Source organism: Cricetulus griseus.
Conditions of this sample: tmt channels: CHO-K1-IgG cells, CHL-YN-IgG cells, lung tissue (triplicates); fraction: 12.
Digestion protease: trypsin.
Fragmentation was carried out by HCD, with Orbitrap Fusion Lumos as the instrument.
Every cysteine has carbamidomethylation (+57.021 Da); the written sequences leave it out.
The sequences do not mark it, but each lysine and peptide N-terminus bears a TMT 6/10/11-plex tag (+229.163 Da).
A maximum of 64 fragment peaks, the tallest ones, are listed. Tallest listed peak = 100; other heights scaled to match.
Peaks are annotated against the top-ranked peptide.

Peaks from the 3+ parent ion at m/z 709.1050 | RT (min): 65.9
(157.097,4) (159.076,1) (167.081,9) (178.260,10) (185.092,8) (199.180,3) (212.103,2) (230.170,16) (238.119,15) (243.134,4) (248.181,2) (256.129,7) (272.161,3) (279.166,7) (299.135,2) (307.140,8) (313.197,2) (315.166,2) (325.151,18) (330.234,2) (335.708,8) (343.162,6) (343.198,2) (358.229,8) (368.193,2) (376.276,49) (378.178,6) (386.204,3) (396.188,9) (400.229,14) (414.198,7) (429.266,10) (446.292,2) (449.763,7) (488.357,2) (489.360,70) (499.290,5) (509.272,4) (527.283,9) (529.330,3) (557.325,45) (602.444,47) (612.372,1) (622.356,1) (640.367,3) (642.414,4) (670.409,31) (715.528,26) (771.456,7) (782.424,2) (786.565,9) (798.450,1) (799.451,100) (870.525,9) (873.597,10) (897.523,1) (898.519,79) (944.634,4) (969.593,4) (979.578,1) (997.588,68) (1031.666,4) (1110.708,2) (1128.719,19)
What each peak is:
376.276	y1
489.360	y2
602.444	y3
715.528	y4
786.565	y5
873.597	y6
944.634	y7
1031.666	y8
1128.719	y9
358.229	b1
429.266	b2
557.325	b3
670.409	b4
799.451	b5
898.519	b6
997.588	b7
1110.708	y9-H2O
782.424	b5-NH3
979.578	b7-H2O
330.234	a1
529.330	a3
642.414	a4
771.456	a5
870.525	a6
969.593	a7
157.097	internal-PS-CO
159.076	internal-SA
167.081	internal-PS-H2O
185.092	internal-PS
238.119	internal-PSA-H2O
243.134	internal-IE
256.129	internal-PSA
272.161	internal-SAL
343.162	internal-PSAS
343.198	internal-ASAL
414.198	internal-PSASA
527.283	internal-PSASAL
230.170	whole tag
Best candidate: QAQIEVVPSASALIIK
Reliability: very high
Other possibilities: n/a
PTMs: only the fixed ones; Monoisotopic mass: 2124.2924 Da; Bond coverage: 15 of 15; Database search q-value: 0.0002; Stretches of unproven order: none